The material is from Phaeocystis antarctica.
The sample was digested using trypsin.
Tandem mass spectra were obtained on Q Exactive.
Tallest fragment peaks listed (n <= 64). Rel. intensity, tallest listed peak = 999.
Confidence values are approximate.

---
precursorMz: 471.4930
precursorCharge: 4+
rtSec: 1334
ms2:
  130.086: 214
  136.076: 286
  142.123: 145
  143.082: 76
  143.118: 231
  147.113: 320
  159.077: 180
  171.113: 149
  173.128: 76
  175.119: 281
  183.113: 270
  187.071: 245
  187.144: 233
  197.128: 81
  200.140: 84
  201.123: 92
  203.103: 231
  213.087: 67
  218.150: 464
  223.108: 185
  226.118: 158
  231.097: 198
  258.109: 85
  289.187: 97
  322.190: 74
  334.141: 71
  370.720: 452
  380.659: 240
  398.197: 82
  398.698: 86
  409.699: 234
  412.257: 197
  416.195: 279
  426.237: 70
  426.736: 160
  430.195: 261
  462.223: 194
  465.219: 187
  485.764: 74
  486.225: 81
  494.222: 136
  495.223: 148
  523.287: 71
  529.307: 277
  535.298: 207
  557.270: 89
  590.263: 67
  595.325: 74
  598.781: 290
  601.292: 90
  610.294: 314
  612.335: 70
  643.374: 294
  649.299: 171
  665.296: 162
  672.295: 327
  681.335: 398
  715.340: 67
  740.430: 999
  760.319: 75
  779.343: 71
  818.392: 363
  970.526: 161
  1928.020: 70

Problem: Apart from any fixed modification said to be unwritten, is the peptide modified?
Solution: Nope.

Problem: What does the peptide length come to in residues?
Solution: The peptide is 19 residues long.

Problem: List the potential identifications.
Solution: NKDGAADAAVTEPPKAEAK (99%)

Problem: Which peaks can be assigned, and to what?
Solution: 130.086 -> y1-NH3, 147.113 -> y1, 200.140 -> y2-H2O, 201.123 -> y2-NH3, 218.150 -> y2, 226.118 -> b2-NH3, 258.109 -> int(AAD), 322.190 -> y6++, 370.720 -> y7++, 426.237 -> y8-H2O++, 485.764 -> y9++, 486.225 -> b5, 523.287 -> int(PPKAE), 529.307 -> y5-NH3, 535.298 -> y10++, 557.270 -> b6, 643.374 -> y6, 672.295 -> b7, 740.430 -> y7, 970.526 -> y9

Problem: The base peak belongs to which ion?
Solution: At m/z 740.430 the ion is y7, which denotes the last 7 residues (PPKAEAK), charge 1+.

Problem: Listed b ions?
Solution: b5, b6 and b7.

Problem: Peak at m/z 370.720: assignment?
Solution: The peak at m/z 370.720 is assigned to y7++, which represents the last 7 residues (PPKAEAK), charge 2+.

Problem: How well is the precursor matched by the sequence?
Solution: The computed m/z is 471.4931; the error is therefore -0.2 ppm.